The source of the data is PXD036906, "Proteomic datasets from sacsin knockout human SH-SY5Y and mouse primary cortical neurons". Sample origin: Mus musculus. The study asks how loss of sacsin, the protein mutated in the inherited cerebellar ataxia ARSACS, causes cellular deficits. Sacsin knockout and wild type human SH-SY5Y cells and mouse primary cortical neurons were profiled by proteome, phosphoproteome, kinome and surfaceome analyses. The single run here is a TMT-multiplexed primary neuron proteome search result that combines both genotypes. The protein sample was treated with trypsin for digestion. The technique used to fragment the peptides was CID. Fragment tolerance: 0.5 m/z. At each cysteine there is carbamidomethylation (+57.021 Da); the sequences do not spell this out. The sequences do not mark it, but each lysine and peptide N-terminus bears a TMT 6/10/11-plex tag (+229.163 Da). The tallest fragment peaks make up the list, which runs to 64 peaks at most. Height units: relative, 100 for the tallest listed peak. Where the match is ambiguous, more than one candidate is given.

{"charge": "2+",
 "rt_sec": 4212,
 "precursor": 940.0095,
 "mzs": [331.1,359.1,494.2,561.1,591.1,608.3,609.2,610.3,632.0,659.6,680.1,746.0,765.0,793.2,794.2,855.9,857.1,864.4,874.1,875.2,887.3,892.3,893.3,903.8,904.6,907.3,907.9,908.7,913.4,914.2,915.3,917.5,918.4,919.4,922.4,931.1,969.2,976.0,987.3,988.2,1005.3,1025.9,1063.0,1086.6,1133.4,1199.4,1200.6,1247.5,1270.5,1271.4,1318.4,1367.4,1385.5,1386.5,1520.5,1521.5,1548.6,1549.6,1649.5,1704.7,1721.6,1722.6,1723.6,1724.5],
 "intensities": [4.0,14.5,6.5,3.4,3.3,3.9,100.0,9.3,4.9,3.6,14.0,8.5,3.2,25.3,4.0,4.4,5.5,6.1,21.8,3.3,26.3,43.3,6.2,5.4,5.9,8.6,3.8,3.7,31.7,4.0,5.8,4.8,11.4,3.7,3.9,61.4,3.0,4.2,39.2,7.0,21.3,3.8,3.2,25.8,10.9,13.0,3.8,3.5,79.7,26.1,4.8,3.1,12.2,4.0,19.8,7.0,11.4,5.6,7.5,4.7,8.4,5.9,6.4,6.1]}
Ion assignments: y3 at 359.1, y5 at 561.1, b3-H2O at 591.1, b3 at 609.2, b3 isotope at 610.3, y6 at 632.0, b4 at 680.1, y7 at 746.0, b5 at 793.2, b5 isotope at 794.2, y8-NH3 at 857.1, a6 at 864.4, y8 at 874.1, b6 at 892.3, b6 isotope at 893.3, precursor-H2O++ at 931.1, y9-H2O at 969.2, y9 at 987.3, y9 isotope at 988.2, b7 at 1005.3, b8 at 1133.4, y11 at 1199.4, b9 at 1247.5, y12 at 1270.5, y12 isotope at 1271.4, b10 at 1318.4, y13 at 1385.5, y13 isotope at 1386.5, b12 at 1520.5, b12 isotope at 1521.5, y14 at 1548.6, y14 isotope at 1549.6, b14 at 1704.7
Proposed peptides:
1) TYDALVIQNASDIAR, probability 99%
Elemental formula: C79[13C]4H136N21[15N]O27; Monoisotopic mass: 1878.0050 Da; Mass error: -0.3 ppm; Bond coverage: 12 of 14; Protein match: Unconventional myosin-XVI (Myo16, Q5DU14); Protein's organism: Mus musculus; Residues whose order the peaks leave open: S11-D12, I13-A14